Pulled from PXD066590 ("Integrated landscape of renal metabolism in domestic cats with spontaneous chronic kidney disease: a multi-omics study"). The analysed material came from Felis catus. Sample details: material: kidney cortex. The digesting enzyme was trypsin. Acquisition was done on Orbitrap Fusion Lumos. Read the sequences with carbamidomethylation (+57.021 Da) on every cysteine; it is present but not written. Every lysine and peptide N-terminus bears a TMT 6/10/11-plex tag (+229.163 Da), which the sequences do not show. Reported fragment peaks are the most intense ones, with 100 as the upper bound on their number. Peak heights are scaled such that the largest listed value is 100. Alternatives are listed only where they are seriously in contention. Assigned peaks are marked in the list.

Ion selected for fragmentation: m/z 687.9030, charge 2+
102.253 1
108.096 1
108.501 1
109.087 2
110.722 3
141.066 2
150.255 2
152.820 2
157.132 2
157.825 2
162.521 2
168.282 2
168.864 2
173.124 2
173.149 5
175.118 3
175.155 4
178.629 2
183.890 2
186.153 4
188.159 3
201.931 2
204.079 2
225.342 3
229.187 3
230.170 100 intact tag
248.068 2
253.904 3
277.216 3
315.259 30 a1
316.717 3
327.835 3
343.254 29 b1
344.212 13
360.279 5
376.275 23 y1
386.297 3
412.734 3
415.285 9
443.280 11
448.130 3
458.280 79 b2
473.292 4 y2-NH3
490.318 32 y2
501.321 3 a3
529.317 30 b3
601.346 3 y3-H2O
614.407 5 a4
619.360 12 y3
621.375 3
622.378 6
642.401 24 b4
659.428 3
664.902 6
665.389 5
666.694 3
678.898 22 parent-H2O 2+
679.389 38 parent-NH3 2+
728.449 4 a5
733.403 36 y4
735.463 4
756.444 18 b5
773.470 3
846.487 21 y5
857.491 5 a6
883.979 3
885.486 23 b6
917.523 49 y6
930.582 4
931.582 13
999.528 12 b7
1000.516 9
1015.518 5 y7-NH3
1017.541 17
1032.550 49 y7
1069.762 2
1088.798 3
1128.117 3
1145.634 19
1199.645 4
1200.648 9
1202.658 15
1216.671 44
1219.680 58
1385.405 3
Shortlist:
#1 IDALNENK | 99%
Mods: only the fixed ones
Chemical formula: C54[13C]8H105N13[15N]2O19
Error: -0.4 ppm
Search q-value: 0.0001
Source protein: Beta-lactoglobulin (LGB, P02754)
Position in protein: 100-107
Species: Bos taurus
Residues whose order the peaks leave open: none